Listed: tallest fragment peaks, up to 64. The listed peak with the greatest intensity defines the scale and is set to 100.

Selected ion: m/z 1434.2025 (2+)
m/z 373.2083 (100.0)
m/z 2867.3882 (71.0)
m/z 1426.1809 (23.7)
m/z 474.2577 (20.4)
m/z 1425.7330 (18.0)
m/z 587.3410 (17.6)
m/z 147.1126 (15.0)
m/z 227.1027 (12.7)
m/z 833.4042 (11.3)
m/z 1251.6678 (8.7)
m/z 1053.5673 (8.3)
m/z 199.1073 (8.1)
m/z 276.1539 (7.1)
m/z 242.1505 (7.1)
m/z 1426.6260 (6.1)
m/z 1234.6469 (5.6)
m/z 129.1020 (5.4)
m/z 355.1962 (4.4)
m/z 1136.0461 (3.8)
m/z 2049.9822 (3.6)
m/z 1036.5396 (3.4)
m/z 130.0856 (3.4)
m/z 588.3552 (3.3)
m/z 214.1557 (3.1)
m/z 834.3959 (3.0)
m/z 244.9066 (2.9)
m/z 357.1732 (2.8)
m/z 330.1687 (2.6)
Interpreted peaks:
147.1126  y1
276.1539  y2
373.2083  y3
474.2577  y4
587.3410  y5
833.4042  y7
242.1505  b2
1053.5673  b9
1251.6678  b11
129.1020  y1-H2O
130.0856  y1-NH3
355.1962  y3-H2O
1036.5396  b9-NH3
1234.6469  b11-NH3
214.1557  a2
2867.3882  precursor
199.1073  int PT
227.1027  int EP
Possible sequences:
1) QLLQDLGREPTPEEIAEDMDLTPEK (prob. 90%)
Theoretical neutral mass: 2866.3906 Da; From protein: RNA polymerase sigma factor SigA (sigA, P06224); Organism: Bacillus subtilis

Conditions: The biological source of the sample is Bacillus subtilis subsp. subtilis str. 168. Conditions of this sample: strain: 168. Enzyme used for proteolysis: trypsin. Analysis was carried out on Q Exactive.